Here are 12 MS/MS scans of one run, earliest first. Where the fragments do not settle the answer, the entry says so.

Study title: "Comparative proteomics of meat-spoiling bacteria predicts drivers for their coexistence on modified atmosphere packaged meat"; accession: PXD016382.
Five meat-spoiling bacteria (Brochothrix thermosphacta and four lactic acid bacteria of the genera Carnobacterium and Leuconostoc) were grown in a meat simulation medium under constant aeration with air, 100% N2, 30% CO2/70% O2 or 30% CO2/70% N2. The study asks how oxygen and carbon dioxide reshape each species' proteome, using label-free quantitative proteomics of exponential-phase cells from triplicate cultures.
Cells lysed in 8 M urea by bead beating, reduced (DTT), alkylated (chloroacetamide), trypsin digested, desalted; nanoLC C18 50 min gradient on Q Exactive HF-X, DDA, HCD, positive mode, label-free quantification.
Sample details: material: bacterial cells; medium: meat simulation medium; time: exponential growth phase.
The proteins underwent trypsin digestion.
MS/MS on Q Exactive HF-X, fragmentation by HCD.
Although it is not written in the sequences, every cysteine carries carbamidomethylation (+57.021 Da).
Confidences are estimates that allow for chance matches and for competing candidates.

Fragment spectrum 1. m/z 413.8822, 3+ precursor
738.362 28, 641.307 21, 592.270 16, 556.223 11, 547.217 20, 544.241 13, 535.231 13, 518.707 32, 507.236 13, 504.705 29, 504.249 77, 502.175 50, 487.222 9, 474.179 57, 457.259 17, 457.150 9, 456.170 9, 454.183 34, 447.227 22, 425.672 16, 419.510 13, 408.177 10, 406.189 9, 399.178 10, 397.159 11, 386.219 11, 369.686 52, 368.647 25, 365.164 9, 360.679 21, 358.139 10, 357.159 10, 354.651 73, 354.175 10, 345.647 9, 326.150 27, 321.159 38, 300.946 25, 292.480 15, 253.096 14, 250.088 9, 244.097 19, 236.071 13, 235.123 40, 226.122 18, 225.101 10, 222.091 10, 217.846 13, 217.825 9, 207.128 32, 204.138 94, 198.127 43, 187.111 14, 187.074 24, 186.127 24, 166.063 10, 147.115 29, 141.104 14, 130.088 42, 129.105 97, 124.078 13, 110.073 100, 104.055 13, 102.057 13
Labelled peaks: nothing assigned
Possible sequences: unidentified

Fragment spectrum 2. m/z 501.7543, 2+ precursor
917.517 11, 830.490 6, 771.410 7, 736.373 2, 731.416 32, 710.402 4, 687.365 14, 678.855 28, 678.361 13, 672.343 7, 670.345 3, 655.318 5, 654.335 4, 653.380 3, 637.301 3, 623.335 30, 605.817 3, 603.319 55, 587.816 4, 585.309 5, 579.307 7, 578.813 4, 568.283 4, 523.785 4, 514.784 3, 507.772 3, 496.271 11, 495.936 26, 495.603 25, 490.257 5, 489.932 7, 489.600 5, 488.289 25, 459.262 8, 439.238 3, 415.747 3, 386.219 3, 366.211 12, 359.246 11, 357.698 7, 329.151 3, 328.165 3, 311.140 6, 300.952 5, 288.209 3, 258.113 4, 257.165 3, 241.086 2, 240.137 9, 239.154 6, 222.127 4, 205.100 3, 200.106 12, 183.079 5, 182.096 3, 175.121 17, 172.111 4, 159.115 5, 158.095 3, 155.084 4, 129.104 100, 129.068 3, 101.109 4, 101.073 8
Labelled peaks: nothing assigned
Possible sequences: no confident match

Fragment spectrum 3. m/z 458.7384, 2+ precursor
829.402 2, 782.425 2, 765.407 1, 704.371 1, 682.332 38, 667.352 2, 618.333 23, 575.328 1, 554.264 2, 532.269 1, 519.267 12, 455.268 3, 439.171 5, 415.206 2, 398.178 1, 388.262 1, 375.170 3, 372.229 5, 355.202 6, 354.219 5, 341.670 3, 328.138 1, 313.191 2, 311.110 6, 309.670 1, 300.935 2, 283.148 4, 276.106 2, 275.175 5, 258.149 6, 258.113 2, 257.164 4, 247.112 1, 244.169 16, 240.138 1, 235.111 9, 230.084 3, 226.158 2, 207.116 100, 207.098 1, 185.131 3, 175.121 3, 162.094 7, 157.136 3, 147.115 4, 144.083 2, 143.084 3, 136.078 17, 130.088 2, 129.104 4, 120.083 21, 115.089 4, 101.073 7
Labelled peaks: nothing assigned
Possible sequences: no reliable match

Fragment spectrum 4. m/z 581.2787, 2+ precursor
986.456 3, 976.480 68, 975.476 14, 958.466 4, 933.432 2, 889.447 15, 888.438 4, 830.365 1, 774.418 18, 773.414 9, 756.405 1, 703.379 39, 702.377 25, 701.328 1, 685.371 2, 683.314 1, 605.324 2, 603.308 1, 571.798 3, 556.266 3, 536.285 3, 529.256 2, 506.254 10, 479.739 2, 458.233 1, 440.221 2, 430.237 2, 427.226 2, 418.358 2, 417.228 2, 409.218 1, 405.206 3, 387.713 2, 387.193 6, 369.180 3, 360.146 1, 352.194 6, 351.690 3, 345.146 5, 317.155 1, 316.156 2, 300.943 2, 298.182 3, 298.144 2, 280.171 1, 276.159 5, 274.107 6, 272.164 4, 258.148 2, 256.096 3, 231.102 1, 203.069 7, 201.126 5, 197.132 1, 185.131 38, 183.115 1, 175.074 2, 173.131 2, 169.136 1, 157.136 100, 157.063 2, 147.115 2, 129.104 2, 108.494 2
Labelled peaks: nothing assigned
Possible sequences: unknown

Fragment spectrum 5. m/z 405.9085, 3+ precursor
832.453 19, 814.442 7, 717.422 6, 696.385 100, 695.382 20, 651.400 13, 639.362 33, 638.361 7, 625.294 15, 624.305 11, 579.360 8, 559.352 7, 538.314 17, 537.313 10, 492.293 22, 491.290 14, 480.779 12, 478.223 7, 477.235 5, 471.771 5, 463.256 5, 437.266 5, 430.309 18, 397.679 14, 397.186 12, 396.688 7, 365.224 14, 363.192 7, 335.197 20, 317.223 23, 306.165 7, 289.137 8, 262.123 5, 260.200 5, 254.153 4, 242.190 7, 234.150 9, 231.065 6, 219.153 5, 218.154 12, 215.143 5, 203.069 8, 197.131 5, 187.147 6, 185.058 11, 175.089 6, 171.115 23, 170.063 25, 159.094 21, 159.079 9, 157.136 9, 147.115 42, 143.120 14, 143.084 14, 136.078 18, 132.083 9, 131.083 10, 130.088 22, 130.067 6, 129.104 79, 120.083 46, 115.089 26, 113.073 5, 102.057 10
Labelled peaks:
y(1)+ +K: 147.115
y(2)+ +A: 218.154
y(9)++: 480.779
b(2)+ +AA: 143.084
y(1)-H2O+: 129.104
y(1)-NH3+: 130.088
y(9)-H2O++: 471.771
a(2)+: 115.089
Possible sequences:
  AALLSNLTVDAK, 0.60

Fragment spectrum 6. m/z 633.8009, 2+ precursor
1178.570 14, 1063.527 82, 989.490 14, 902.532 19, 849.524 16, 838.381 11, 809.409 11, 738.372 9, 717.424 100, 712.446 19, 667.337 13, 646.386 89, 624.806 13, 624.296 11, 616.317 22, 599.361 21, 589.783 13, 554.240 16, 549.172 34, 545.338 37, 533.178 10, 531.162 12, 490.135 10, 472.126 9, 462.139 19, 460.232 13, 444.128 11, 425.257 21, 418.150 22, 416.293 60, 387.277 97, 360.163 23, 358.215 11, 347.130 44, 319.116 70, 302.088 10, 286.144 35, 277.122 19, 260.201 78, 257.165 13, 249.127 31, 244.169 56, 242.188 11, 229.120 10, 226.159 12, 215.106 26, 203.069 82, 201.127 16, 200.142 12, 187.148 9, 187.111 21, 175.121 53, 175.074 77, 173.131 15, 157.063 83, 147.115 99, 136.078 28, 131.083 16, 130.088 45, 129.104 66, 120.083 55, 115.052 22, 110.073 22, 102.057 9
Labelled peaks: nothing assigned
Possible sequences: no reliable match

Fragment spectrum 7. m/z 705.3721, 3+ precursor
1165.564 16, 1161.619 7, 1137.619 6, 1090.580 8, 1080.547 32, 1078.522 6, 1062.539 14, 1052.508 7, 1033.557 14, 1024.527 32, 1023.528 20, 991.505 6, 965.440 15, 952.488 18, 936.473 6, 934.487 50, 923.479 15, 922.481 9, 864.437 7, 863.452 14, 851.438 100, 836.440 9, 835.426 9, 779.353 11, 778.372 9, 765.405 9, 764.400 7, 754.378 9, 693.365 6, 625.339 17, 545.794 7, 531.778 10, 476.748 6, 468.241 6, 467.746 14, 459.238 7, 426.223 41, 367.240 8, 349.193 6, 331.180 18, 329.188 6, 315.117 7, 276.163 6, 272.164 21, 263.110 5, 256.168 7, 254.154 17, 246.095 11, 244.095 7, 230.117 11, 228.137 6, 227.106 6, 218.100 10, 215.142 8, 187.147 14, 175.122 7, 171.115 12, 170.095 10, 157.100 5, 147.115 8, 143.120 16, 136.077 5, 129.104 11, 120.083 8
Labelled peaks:
y(1)+ +K: 147.115
y(4)+ +SAY: 468.241
y(9)+: 1052.508
y(17)++: 936.473
b(9)+: 991.505
b(10)+ +A: 1062.539
b(10)++: 531.778
b(11)+ +V: 1161.619
a(2)+: 215.142
imm(Y): 136.077
Possible sequences:
  IESAYEKGIAVEDLQSAYK, 0.45

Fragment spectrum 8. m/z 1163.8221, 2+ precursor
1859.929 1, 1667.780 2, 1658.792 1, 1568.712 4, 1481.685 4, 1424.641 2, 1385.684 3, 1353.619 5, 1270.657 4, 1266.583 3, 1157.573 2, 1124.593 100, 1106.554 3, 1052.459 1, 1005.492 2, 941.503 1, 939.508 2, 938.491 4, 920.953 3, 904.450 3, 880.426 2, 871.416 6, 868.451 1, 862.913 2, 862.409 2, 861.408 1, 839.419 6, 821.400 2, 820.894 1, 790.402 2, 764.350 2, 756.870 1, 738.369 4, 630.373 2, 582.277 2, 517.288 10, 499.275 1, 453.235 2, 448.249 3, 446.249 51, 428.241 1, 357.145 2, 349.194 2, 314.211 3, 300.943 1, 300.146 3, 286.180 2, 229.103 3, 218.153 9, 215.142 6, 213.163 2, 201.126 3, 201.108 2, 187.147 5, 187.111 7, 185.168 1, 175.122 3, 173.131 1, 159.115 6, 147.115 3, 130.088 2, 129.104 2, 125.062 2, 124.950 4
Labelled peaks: nothing assigned
Possible sequences: none found

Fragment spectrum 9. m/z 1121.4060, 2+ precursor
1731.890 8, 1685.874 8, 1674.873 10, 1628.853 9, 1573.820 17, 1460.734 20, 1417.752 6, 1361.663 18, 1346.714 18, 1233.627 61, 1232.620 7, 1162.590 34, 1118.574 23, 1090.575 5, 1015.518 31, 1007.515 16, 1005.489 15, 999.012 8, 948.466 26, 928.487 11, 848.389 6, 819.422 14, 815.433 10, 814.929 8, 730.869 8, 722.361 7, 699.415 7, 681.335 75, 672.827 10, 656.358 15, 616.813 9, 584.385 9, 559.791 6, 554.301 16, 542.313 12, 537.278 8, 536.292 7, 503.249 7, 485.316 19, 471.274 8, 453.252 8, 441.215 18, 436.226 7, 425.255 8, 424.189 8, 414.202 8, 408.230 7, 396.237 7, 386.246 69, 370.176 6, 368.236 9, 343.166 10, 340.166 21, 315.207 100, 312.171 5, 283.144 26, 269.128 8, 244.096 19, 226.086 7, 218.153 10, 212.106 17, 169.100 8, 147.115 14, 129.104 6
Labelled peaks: nothing assigned
Possible sequences: unknown

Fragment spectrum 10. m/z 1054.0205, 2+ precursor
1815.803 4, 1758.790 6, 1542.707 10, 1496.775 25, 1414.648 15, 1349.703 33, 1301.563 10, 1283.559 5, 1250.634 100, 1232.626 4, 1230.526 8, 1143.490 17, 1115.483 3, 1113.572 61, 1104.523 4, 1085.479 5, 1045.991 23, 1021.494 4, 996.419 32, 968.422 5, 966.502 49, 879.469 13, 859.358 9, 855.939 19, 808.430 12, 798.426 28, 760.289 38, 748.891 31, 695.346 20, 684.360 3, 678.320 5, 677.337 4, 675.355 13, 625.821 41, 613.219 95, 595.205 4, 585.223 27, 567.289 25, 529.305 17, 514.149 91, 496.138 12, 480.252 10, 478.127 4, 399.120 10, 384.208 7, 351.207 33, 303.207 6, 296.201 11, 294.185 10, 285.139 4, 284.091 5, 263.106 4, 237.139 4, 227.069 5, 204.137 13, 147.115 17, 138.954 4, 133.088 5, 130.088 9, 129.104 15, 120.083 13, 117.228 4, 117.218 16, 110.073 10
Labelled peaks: nothing assigned
Possible sequences: unknown

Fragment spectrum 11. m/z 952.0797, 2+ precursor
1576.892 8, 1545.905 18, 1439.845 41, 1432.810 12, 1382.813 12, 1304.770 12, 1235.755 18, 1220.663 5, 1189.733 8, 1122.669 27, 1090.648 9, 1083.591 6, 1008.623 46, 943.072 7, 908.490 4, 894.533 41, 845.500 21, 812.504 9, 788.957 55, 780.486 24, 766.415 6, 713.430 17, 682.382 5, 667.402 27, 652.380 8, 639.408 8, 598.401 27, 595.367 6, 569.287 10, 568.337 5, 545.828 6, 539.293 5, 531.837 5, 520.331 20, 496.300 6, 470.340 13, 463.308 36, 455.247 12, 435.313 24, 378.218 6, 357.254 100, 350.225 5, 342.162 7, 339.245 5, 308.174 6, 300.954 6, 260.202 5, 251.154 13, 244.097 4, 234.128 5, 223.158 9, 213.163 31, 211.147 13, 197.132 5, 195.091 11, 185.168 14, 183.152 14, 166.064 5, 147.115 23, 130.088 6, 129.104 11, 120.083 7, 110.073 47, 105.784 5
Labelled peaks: nothing assigned
Possible sequences: no confident match

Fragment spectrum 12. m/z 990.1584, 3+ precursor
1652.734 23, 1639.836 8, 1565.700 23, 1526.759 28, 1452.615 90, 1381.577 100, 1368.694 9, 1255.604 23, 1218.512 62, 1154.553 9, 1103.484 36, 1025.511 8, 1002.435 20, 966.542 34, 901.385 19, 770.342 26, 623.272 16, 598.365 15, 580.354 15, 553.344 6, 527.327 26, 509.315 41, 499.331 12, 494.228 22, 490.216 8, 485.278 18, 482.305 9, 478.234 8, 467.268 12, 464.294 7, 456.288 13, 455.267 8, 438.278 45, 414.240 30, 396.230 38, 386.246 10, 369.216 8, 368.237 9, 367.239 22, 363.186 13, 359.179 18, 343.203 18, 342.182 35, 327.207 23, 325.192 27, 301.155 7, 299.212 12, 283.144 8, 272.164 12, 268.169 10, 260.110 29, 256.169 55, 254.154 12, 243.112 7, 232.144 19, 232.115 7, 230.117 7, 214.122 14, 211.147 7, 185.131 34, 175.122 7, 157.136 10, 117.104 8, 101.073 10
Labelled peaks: nothing assigned
Possible sequences: no confident match